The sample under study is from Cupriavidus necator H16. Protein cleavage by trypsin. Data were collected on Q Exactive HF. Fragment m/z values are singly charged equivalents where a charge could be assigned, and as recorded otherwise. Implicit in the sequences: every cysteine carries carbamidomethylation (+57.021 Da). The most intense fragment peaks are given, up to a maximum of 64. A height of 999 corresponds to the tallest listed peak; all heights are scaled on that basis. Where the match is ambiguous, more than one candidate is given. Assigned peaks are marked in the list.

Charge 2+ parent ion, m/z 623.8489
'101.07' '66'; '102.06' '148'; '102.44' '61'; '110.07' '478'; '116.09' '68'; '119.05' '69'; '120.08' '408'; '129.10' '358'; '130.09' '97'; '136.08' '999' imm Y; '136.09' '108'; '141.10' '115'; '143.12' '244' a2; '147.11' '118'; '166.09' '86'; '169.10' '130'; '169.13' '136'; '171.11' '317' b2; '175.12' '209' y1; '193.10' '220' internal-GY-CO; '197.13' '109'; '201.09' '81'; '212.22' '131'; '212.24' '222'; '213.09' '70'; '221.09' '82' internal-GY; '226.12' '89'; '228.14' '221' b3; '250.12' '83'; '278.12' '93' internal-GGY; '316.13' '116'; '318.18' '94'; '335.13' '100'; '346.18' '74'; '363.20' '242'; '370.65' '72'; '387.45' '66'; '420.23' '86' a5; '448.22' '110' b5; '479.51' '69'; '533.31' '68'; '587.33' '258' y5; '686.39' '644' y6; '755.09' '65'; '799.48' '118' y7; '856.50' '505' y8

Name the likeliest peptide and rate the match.
LGGYGIVNLNAR
Match probability: 99%
Competing matches: none

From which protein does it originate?
TonB-dependent receptor (E6A55_15150, A0AAE5ZFL4), residues 580 to 591; the same sequence is also encoded elsewhere (other genes: 1).